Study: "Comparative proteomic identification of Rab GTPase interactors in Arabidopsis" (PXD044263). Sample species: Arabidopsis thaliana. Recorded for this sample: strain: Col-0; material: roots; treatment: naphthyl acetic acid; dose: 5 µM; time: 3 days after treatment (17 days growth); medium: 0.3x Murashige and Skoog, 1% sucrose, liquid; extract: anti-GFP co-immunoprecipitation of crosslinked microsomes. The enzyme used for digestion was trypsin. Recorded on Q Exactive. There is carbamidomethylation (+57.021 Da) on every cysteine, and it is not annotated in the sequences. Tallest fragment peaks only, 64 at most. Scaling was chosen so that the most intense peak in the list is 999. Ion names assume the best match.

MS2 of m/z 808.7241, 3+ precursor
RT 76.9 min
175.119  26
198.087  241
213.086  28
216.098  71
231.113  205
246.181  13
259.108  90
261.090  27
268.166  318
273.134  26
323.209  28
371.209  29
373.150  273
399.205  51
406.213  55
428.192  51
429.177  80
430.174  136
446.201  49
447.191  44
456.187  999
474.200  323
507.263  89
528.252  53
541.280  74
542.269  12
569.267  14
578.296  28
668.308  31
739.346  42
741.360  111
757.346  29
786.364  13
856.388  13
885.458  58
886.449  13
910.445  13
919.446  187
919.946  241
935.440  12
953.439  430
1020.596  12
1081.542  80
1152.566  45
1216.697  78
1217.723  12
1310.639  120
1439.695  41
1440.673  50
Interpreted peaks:
246.18 y2 +VK
406.21 y3 +C
507.26 y4 +T
578.30 y5 +A
856.39 y7 +DY
953.44 y8 +P
1081.54 y9 +K
541.28 y9++
1152.57 y10 +A
1310.64 y12 +GT
1439.70 y13 +E
919.45 y17++
259.11 b2 +(pyro)-QF
373.15 b3 +N
474.20 b4 +T
741.36 b7 +IPG
935.44 y8-H2O
910.45 y17-H2O++
456.19 b4-H2O
569.27 b5-H2O
231.11 a2
446.20 a4
198.09 internal-NT-H2O
213.09 internal-PD
216.10 internal-NT
261.09 internal-ME
268.17 internal-IPG
399.21 internal-PGLM
447.19 internal-PDYA
528.25 internal-PGLME
919.95 y17++ iso1
Candidate peptides:
1. (pyro)-QFNTIPGLMEGTAKPDYATCVK - 0.99
PTMs: cyclisation to pyroglutamate on the N-terminus
Precursor error: +0.1 ppm
Explained intensity: 86%
Bond coverage: 15 of 21
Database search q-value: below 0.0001
Precursor neutral mass: 2423.150 Da
Stretches of unproven order: Q1-F2, P6-G7, L8-M9, G11-T12, D16-Y17, V21-K22